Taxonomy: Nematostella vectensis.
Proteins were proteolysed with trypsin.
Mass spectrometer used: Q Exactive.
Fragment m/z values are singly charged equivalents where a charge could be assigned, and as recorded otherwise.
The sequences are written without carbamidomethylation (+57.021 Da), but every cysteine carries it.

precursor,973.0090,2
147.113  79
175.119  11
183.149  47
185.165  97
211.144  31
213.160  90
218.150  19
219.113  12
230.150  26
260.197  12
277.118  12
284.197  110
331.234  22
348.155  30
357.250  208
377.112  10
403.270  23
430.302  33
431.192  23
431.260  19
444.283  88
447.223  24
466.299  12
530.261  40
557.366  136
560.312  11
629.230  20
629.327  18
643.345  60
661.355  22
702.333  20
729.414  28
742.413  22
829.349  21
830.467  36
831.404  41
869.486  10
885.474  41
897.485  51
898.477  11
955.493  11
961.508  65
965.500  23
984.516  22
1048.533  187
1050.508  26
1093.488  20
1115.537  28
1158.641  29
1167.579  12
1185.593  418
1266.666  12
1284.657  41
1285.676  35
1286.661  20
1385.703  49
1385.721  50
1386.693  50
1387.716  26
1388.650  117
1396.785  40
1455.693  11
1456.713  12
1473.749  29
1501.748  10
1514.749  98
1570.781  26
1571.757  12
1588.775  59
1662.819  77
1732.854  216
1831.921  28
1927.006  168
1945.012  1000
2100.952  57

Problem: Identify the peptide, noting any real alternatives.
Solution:
1) IVAFETVHSMTGDISPIK (0.99)

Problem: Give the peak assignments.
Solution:
* 147.113 = y1
* 183.149 = internal-PI-28
* 185.165 = a2
* 211.144 = internal-PI
* 213.160 = b2
* 219.113 = internal-AF
* 260.197 = y2
* 277.118 = internal-FE
* 284.197 = b3
* 348.155 = internal-AFE
* 357.250 = y3
* 403.270 = a4
* 431.260 = b4
* 444.283 = y4
* 447.223 = internal-VAFE
* 557.366 = y5
* 560.312 = b5
* 643.345 = b6-18
* 661.355 = b6
* 729.414 = y7
* 742.413 = b7-18
* 830.467 = y8
* 831.404 = y15^2
* 869.486 = a8
* 897.485 = b8
* 961.508 = y9
* 984.516 = b9
* 1048.533 = y10
* 1167.579 = y11-18
* 1185.593 = y11
* 1266.666 = y12-18
* 1284.657 = y12
* 1385.703 = y13
* 1388.650 = b13
* 1473.749 = a14
* 1501.748 = b14
* 1514.749 = y14
* 1588.775 = b15
* 1732.854 = y16
* 1831.921 = y17
* 1945.012 = prec

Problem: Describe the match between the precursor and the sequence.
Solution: Theoretical m/z = 973.0086, thus error = +0.4 ppm.

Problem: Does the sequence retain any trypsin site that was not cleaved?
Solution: Count: 0.

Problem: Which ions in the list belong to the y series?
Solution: y1, y2, y3, y4, y5, y7, y8, y9, y10, y11, y12, y13, y14, y15, y16 and y17.

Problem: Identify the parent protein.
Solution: 5-aminolevulinate synthase (NEMVEDRAFT_v1g90289, A7RQQ4), residues 275 to 292.